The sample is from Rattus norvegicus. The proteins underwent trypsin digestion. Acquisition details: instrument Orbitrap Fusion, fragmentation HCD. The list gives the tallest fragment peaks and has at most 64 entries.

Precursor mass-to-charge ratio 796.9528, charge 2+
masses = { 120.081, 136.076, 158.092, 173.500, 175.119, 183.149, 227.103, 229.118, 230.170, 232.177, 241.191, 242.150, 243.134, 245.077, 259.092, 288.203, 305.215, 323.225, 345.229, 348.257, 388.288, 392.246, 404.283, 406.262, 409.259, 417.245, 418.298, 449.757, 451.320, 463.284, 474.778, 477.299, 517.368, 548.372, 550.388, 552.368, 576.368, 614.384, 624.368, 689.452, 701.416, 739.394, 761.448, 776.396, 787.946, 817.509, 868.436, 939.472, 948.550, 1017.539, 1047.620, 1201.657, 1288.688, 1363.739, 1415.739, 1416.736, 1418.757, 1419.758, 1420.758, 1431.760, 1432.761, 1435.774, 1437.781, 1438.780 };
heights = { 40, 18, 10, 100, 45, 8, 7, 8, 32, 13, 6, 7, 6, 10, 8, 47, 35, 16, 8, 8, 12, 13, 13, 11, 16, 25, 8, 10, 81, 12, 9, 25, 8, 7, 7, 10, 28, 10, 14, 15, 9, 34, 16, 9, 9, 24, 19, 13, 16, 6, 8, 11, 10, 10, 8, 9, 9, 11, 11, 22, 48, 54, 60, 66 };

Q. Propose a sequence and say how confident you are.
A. [TMTpro]-SALLQMVEELR [confident]

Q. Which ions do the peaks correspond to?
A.
y1	175.119
y2	288.203
y3	417.245
y6	776.396
y8	1017.539
y10	1201.657
b1	392.246
b2	463.284
b3	576.368
b4	689.452
b5	817.509
b6	948.550
b7	1047.620
y1-NH3	158.092
b9-NH3	1288.688
a3	548.372
precursor-H2O++	787.946
intact tag	305.215

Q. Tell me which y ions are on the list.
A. y1, y2, y3, y6, y8 and y10.

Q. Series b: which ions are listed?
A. b1, b2, b3, b4, b5, b6 and b7.

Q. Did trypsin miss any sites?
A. No.

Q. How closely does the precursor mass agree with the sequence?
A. We calculate m/z 796.9537, so the error is -1.1 ppm.